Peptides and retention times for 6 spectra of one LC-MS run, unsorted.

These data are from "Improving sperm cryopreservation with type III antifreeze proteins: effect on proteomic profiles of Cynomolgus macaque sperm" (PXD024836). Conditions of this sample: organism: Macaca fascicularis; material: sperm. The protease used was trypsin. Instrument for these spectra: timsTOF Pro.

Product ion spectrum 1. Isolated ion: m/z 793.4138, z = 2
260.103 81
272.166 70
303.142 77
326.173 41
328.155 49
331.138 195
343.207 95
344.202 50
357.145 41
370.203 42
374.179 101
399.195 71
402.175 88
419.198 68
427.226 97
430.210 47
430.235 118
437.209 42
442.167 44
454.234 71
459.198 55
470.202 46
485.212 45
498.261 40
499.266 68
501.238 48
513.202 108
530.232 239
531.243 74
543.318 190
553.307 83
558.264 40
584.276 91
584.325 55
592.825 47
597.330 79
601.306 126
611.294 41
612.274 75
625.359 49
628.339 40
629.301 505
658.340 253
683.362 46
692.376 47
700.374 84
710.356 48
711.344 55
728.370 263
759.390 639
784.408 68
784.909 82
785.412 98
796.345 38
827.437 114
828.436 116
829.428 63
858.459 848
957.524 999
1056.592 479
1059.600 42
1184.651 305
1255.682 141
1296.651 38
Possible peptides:
  AMGAAQVVVTDLSAPR, 99%
Ion assignments: 957.524 (y9); 858.459 (y8); 759.390 (y7); 629.301 (b7); 1056.592 (y10); 1184.651 (y11); 728.370 (b8); 658.340 (y6); 530.232 (b6); 331.138 (b4); 543.318 (y5); 1255.682 (y12); 601.306 (a7); 430.235 (y4); 828.436 (b9 M+1); 827.437 (b9); 513.202 (b6-NH3); 374.179 (a5); 785.412 (parent-NH3++ M+1); 343.207 (y3); 402.175 (b5); 700.374 (a8); 784.909 (parent-NH3++); 260.103 (b3); 303.142 (a4); 612.274 (b7-NH3); 272.166 (y2); 784.408 (parent-H2O++); 711.344 (b8-NH3); 328.155 (int. GAAQ); 710.356 (b8-H2O); 592.825 (y11++); 692.376 (y14++); 683.362 (y14-H2O++); 370.203 (int. AAQV); 611.294 (b7-H2O); 326.173 (y3-NH3); 628.339 (y12++); 1296.651 (b14-H2O)
Elution time: 45.0 minutes

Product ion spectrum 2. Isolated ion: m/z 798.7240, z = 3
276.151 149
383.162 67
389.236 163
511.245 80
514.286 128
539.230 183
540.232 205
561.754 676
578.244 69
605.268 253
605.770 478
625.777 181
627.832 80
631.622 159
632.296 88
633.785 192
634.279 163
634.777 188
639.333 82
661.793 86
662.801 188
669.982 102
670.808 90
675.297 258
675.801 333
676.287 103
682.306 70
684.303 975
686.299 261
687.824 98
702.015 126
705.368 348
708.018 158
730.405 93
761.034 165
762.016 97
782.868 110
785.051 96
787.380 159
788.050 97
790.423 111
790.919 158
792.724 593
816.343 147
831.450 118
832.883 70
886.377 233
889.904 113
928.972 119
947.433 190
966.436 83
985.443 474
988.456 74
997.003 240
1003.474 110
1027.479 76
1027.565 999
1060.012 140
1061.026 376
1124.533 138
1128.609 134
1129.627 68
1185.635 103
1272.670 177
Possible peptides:
  LC(cam)QHFEAVHSGTPVTNNLLEK, 99%
Ion assignments: 1027.565 (y9); 684.303 (b12++); 561.754 (b9++); 792.724 (parent-H2O+++); 985.443 (b8); 1061.026 (y19++); 705.368 (y13++); 675.801 (b12-NH3++); 686.299 (b5); 675.297 (b12-H2O++); 605.268 (b10++); 997.003 (y18++); 886.377 (b7); 633.785 (b11++); 539.230 (b4); 1272.670 (y12); 761.034 (y20+++); 389.236 (y3); 790.919 (y15++ M+1); 276.151 (y2); 1060.012 (b19++); 1124.533 (b20++); 1128.609 (y10); 514.286 (y9++); 831.450 (y7); 889.904 (b16++); 790.423 (y15++); 1003.474 (b18++); 1185.635 (y11); 730.405 (y6); 627.832 (y12-H2O++); 832.883 (b15++); 383.162 (int. HSGT)
Elution time: 28.8 minutes

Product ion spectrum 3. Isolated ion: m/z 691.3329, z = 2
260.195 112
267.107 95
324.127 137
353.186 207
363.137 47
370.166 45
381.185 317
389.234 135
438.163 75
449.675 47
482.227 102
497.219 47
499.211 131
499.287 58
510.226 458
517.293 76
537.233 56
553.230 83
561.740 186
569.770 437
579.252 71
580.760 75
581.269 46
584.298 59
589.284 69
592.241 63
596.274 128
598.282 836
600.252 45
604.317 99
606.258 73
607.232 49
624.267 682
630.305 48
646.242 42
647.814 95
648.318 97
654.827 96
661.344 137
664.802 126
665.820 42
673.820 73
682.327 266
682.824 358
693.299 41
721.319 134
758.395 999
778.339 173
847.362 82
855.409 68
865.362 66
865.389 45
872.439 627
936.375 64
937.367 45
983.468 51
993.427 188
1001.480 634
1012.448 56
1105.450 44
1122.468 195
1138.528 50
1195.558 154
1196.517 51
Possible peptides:
  SVGHENPGSQELK, 99%
Ion assignments: 758.395 (y7); 598.282 (y11++); 624.267 (b6); 1001.480 (y9); 872.439 (y8); 510.226 (b5); 569.770 (y10++); 682.824 (parent-NH3++); 381.185 (b4); 682.327 (parent-H2O++); 1122.468 (b11); 993.427 (b10); 561.740 (b11++); 778.339 (b8); 1195.558 (y11); 324.127 (int. GHE); 661.344 (y6); 389.234 (y3); 721.319 (b7); 499.211 (int. PGSQE); 596.274 (a6); 260.195 (y2); 648.318 (y12++ M+1); 647.814 (y12++); 267.107 (int. HE); 553.230 (b11-NH3++); 847.362 (b9-H2O); 517.293 (y4); 606.258 (b6-H2O); 855.409 (y8-NH3); 499.287 (y4-H2O); 983.468 (y9-H2O); 1138.528 (y10); 497.219 (b10++); 370.166 (int. PGSQ); 1105.450 (b11-NH3)
Elution time: 5.5 minutes

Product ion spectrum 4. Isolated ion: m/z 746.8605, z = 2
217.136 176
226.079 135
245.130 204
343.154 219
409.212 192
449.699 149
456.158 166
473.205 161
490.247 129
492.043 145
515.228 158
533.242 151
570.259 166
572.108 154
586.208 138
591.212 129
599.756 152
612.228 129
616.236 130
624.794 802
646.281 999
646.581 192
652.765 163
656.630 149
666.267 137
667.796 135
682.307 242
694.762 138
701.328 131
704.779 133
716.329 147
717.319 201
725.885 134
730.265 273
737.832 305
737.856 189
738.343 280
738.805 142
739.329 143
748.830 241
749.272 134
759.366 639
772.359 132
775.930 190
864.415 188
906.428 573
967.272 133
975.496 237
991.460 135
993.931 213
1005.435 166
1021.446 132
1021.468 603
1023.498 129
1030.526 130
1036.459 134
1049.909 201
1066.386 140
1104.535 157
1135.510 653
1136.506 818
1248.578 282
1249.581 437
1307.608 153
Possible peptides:
  MLLNDFLNDQNR, 99%
Ion assignments: 646.281 (y5); 1136.506 (y9 M+1); 624.794 (y10++); 1135.510 (y9); 759.366 (y6); 1021.468 (y8); 906.428 (y7); 1248.578 (y10); 738.343 (parent-NH3++); 245.130 (b2); 717.319 (b6-NH3); 737.856 (parent-H2O++); 217.136 (a2); 570.259 (b5-NH3); 716.329 (b6-H2O)
Elution time: 55.0 minutes

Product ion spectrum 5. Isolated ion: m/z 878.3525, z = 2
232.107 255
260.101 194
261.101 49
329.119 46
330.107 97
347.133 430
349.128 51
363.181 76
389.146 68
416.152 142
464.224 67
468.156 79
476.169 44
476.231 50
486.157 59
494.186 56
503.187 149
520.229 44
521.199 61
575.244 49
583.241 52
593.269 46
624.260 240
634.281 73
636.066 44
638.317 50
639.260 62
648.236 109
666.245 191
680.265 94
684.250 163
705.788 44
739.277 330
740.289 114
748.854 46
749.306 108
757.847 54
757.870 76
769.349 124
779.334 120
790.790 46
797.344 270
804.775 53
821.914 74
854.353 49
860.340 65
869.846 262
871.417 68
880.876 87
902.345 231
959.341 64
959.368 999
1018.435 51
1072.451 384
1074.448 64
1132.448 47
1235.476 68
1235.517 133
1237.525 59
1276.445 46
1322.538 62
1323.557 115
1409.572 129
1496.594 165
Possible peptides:
  C(cam)VSSSYLGYDC(cam)TTDK, 99%
Ion assignments: 959.368 (y8); 347.133 (b3); 1072.451 (y9); 739.277 (y6); 797.344 (b7); 869.846 (parent-NH3++); 232.107 (a2); 624.260 (y5); 902.345 (y7); 260.101 (b2); 666.245 (b6-H2O); 1496.594 (y13); 684.250 (b6); 503.187 (b5-H2O); 416.152 (b4-H2O); 1235.517 (y10); 1409.572 (y12); 769.349 (a7); 779.334 (b7-H2O); 740.289 (y13-NH3++); 363.181 (y3); 464.224 (y4); 1322.538 (y11); 521.199 (b5); 854.353 (b8); 1132.448 (b10); 329.119 (b3-H2O)
Elution time: 22.6 minutes

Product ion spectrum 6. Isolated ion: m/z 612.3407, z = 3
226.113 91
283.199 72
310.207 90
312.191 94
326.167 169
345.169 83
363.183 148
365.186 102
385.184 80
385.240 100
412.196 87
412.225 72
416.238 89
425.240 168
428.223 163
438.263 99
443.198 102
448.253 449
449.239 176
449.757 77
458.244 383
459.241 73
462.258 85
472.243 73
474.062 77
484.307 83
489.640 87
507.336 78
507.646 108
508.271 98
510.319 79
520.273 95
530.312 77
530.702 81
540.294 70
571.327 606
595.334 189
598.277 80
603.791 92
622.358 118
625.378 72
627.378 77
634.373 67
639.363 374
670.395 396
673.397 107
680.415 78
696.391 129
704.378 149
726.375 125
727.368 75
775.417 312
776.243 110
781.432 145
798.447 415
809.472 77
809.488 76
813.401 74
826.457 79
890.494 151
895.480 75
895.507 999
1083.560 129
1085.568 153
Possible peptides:
  TLDPLVIGMPQVLWPR, 99%
Ion assignments: 895.507 (y7); 571.327 (y4); 448.253 (y7++); 798.447 (y6); 670.395 (y5); 458.244 (y3); 639.363 (b6); 326.167 (int. LDP); 781.432 (y6-NH3); 696.391 (y12-NH3++); 1083.560 (y9); 438.263 (int. PQVL); 226.113 (int. PQ); 310.207 (int. PLV); 809.472 (b8); 540.294 (b5)
Elution time: 82.2 minutes